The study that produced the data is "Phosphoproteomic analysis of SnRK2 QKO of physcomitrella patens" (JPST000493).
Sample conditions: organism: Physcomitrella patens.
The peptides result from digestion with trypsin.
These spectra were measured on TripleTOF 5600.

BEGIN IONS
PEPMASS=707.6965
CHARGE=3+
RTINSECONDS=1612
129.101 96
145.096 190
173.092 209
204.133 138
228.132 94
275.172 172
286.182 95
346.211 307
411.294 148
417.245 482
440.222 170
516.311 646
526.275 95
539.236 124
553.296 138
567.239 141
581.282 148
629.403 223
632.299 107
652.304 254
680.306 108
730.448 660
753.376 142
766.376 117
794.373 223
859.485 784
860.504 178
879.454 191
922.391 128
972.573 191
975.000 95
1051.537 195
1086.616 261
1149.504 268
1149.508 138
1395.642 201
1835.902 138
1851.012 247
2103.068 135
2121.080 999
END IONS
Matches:
1) TAIS(ph)GFGHALNIETLVAAAGK - 99%
Modifications: phosphorylation on S4 | Theoretical neutral mass: 2120.0667 Da | Precursor mass error: +0.4 ppm | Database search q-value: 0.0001 | Precursor neutral mass: 2120.068 Da | Residues whose order the peaks leave open: T1-A2, S4-A9, G20-K21
Annotation: {"129.101": "y1-H2O+", "145.096": "a2+", "173.092": "b2+", "204.133": "y2+", "228.132": "internal-LN", "275.172": "y3+", "346.211": "y4+", "417.245": "y5+", "516.311": "y6+", "526.275": "b11-H3PO4++", "629.403": "y7+", "730.448": "y8+", "753.376": "b8-H3PO4+", "794.373": "b15-H2O++", "859.485": "y9+", "922.391": "b9+", "972.573": "y10+", "975.000": "y19++", "1051.537": "b11-H3PO4+", "1086.616": "y11+", "1149.508": "b11+", "1835.902": "y18+", "1851.012": "y19-H3PO4+", "2121.080": "precursor+"}